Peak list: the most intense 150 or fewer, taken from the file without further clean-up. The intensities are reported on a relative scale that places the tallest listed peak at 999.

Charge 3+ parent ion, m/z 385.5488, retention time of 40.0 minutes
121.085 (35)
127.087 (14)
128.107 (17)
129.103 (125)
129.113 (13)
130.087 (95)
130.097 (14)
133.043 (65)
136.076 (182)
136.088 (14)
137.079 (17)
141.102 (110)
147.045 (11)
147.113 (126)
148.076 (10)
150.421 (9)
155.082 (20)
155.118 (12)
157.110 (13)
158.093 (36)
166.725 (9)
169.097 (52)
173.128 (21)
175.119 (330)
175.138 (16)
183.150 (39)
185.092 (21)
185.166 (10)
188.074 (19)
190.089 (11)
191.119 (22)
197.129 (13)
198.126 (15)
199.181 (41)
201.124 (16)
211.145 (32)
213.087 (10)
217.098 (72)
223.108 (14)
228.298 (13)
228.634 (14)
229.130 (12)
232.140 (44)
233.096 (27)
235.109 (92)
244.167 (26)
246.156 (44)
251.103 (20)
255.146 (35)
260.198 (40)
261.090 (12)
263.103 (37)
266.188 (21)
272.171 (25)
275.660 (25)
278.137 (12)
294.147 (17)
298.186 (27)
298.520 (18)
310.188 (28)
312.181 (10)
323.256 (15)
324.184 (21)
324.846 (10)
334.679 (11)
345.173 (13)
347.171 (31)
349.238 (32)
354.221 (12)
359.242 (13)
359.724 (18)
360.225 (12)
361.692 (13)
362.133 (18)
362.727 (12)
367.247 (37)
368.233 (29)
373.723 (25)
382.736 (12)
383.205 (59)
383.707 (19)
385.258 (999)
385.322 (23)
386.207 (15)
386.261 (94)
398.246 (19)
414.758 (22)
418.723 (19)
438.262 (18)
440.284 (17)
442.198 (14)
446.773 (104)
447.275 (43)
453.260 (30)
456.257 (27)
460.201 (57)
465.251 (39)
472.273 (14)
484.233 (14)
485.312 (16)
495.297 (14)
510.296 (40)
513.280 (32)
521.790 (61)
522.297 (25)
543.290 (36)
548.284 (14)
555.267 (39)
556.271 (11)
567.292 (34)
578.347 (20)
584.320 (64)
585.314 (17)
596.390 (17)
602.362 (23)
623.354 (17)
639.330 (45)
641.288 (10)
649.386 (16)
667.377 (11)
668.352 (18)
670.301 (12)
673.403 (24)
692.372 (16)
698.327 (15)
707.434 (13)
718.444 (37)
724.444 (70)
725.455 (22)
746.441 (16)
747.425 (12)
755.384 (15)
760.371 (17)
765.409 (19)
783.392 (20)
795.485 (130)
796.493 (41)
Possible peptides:
* FDPAQRPPVK 99%
Molecular formula: C53H83N15O14 | Theoretical neutral mass: 1153.6244 Da | Mass error: +0.2 ppm | Matched intensity: 19% | Backbone bonds with an ion: 6 of 9 | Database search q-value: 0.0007 | Protein: Peptidase metallopeptidase domain-containing protein (100144547, A0A8R2G916) | Measured neutral mass: 1153.625 Da | Order taken from the database: F1-D2, P7-V9
Fragment ions:
- y7, 795.485
- y1, 147.113
- y1-H2O, 129.103
- y8++, 446.773
- y1-NH3, 130.087
- a2, 235.109
- y6, 724.444
- y8++ isotope, 447.275
- y7 isotope, 796.493
- b2, 263.103
- y8+++, 298.186
- y7++, 398.246
- y8+++ isotope, 298.520
- y8-NH3++, 438.262
- y5, 596.390
- y4, 440.284
- b6-NH3, 698.327
- R immonium, 129.113
- y6++, 362.727

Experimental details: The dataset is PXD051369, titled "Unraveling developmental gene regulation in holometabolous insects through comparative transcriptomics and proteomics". The biological source of the sample is Bombyx mori. The digest was prepared with trypsin. Acquisition details: instrument Orbitrap Exploris 480, fragmentation HCD.